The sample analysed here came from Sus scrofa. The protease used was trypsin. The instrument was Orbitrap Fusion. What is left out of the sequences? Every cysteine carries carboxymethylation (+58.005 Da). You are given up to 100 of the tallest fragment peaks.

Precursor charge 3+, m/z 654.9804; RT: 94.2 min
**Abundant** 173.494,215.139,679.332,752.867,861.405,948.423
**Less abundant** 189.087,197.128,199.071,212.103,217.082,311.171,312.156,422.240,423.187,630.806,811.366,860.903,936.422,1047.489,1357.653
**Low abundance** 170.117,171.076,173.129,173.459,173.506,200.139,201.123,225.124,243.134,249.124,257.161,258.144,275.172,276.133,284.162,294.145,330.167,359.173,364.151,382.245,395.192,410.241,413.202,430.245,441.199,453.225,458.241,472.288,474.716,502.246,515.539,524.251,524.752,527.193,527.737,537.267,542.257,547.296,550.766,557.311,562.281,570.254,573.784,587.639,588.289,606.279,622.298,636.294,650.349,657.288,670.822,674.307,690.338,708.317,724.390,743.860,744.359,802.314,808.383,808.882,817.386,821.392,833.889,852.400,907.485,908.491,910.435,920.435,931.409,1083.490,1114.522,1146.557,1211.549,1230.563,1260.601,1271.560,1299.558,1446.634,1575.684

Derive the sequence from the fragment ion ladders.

For the precursor at m/z 654.9804 in charge state 3+, the neutral mass is 1961.919 Da.

Reading the y ions from the C-terminus, with water plus a proton (19.018) as the start:
y2 275.172: +256.154 = a gap consistent with K + Q
y3 422.240: +147.068 = F
y4 537.267: +115.027 = D
y5 650.349: +113.082 = L/I
y6 811.366: +161.017 = C(+58.01)
y7 948.423: +137.057 = H
y8 1047.489: +99.066 = V
y9 1146.557: +99.068 = V
y10 1260.601: +114.044 = N
y11 1357.653: +97.052 = P
Beyond the last y ion, up to the whole peptide (MH+): 605.27 = an unread stretch

b fragments, read from the N-terminus, starting with one proton (1.007):
b2 243.134: +242.127 = a gap consistent with E + L/I, or K + N
b3 330.167: +87.033 = S
b5 606.279: +276.112 = a gap consistent with E + F

Reading, N- to C-terminus: {242.127}S{276.112}PNVVHCLDF{256.154} (unresolved stretches are given as masses). Leu and Ile weigh the same, so both are written L.

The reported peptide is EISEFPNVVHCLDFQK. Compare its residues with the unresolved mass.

EI weighs 242.127, for the gap of 242.127.
EF weighs 276.111, for the gap of 276.112.
QK weighs 256.154, for the gap of 256.154.
Total: 1961.919 Da calculated, 1961.919 Da from the precursor.

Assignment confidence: firm
Explained peaks: 173.129 (internal IS-CO) | 189.087 (internal SE-CO) | 199.071 (internal SE-H2O) | 201.123 (internal IS) | 212.103 (internal PN) | 215.139 (a2) | 217.082 (internal SE) | 225.124 (b2-H2O) | 243.134 (b2) | 257.161 (y2-H2O) | 258.144 (y2-NH3) | 275.172 (y2) | 276.133 (internal FQ) | 311.171 (internal PNV) | 312.156 (b3-H2O) | 330.167 (b3) | 359.173 (internal FPN) | 364.151 (internal SEF) | 410.241 (internal PNVV) | 422.240 (y3) | 441.199 (b4-H2O) | 458.241 (internal FPNV) | 474.716 (y7++) | 524.251 (y8++) | 524.752 (y8++ isotope) | 527.193 (internal HCLD) | 537.267 (y4) | 547.296 (internal PNVVH) | 573.784 (y9++) | 606.279 (b5) | 622.298 (y10-NH3++) | 630.806 (y10++) | 650.349 (y5) | 657.288 (b11++) | 670.822 (y11-NH3++) | 679.332 (y11++) | 708.317 (internal PNVVHC) | 743.860 (y12-H2O++) | 744.359 (y12-NH3++) | 752.867 (y12++) | 808.383 (y13-H2O++) | 808.882 (y13-H2O++ isotope) | 811.366 (y6) | 860.903 (y14++) | 861.405 (y14++ isotope) | 948.423 (y7) | 1047.489 (y8) | 1146.557 (y9) | 1260.601 (y10) | 1357.653 (y11)